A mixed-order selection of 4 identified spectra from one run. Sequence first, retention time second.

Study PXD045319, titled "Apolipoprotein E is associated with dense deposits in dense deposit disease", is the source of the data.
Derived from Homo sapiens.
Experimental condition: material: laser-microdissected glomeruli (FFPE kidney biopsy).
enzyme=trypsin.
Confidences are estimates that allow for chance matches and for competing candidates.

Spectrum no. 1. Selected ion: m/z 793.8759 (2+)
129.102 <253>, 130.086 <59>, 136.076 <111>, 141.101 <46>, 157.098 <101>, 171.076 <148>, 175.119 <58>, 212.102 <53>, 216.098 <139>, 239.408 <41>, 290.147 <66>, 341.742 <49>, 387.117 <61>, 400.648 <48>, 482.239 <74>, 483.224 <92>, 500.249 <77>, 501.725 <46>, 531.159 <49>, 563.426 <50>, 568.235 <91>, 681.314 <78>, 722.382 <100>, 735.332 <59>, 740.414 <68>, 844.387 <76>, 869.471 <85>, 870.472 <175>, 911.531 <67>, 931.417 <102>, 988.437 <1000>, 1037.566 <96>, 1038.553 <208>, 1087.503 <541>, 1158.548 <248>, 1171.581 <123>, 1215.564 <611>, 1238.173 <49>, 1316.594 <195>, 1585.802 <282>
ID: GVNTGAVGSYIYDRD (prob. 0.99)
Labelled peaks: 290.147 is y2 +RD, 568.235 is y4 +YD, 681.314 is y5 +I, 844.387 is y6 +Y, 931.417 is y7 +S, 988.437 is y8 +G, 1087.503 is y9 +V, 1158.548 is y10 +A, 1215.564 is y11 +G, 1316.594 is y12 +T, 157.098 is b2 +GV, 500.249 is b6, 482.239 is b6-H2O, 483.224 is b6-NH3, 129.102 is a2, 216.098 is internal-NT, 136.076 is imm Y
RT (min): 37.6

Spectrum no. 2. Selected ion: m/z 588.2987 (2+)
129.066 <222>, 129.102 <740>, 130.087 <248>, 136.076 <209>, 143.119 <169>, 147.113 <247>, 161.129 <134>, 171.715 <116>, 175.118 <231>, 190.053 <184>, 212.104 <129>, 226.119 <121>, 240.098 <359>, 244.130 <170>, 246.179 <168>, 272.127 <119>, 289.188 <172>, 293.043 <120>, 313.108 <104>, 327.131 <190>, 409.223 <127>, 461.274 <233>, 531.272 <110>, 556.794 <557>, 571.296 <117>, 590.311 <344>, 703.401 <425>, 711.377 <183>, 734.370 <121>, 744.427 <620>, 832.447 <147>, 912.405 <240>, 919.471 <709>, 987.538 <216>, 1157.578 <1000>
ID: QQSELQ[+0.9840]SQVK (prob. 0.95)
Labelled peaks: 147.113 is y1 +K, 246.179 is y2 +V, 461.274 is y4 +SQ, 590.311 is y5 +Q[+0.9840], 703.401 is y6 +L, 832.447 is y7 +E, 919.471 is y8 +S, 129.102 is y1-H2O, 130.087 is y1-NH3, 240.098 is b2-NH3, 327.131 is b3-NH3, 912.405 is b8-H2O
RT (min): 14.0

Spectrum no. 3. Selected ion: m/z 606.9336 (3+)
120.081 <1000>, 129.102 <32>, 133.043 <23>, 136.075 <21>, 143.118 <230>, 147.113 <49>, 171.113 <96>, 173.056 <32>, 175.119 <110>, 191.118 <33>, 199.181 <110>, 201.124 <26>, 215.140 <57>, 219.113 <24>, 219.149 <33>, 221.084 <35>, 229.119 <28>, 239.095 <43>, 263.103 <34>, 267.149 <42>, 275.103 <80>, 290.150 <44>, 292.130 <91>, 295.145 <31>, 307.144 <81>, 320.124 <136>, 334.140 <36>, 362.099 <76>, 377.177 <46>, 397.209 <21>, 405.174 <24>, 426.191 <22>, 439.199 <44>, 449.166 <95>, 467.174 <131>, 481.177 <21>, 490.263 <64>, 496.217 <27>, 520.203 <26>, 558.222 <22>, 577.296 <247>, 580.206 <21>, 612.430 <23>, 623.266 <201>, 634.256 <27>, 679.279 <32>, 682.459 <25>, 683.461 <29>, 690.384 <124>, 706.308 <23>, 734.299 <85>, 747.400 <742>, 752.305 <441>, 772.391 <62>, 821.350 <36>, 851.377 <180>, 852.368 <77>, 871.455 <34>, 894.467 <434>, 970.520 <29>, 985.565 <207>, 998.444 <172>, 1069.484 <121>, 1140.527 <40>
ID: AVMDDFAAFVEK[+27.9949]C[+57.0215]C[+57.0215]K (prob. 0.90)
Labelled peaks: 147.113 is y1 +K, 307.144 is y2 +C[+57.0215], 467.174 is y3 +C[+57.0215], 623.266 is y4 +K[+27.9949], 752.305 is y5 +E, 851.377 is y6 +V, 426.191 is y6 2+, 998.444 is y7 +F, 1069.484 is y8 +A, 1140.527 is y9 +A, 171.113 is b2 +AV, 679.279 is b6, 821.350 is b8 +AA, 129.102 is y1-H2O, 449.166 is y3-H2O, 734.299 is y5-H2O, 143.118 is a2, 191.118 is internal-FA-CO, 201.124 is internal-VE-CO, 219.113 is internal-FA, 229.119 is internal-VE, 263.103 is internal-DF, 290.150 is internal-FAA, 334.140 is internal-DFA, 362.099 is internal-MDD, 405.174 is internal-DFAA, 120.081 is imm F, 133.043 is imm C(cam)
RT (min): 63.9

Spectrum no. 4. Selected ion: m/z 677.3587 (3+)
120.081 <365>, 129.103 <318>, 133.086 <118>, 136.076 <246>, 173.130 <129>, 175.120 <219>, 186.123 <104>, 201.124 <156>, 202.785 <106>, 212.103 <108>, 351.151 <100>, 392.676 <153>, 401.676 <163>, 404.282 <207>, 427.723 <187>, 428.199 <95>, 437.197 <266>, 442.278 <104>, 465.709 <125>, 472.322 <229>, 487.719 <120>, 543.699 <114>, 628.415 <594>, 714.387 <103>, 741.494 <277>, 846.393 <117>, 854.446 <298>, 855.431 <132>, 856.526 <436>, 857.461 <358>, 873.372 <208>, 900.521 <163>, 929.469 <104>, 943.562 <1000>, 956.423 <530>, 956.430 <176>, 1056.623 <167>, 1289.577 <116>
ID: HRDYETATLSDIK[+27.9949]ALIR (prob. 0.90)
Labelled peaks: 175.120 is y1 +R, 472.322 is y4 +ALI, 628.415 is y5 +K[+27.9949], 741.494 is y6 +I, 856.526 is y7 +D, 943.562 is y8 +S, 1056.623 is y9 +L, 351.151 is b5 2+, 401.676 is b6 2+ +T, 873.372 is b7 +A, 437.197 is b7 2+, 487.719 is b8 2+ +T, 1289.577 is b11 +LSD, 392.676 is b6-H2O 2+, 428.199 is b7-H2O 2+, 956.423 is b8-H2O, 173.130 is internal-LS-CO, 201.124 is internal-LS, 136.076 is imm Y
RT (min): 65.2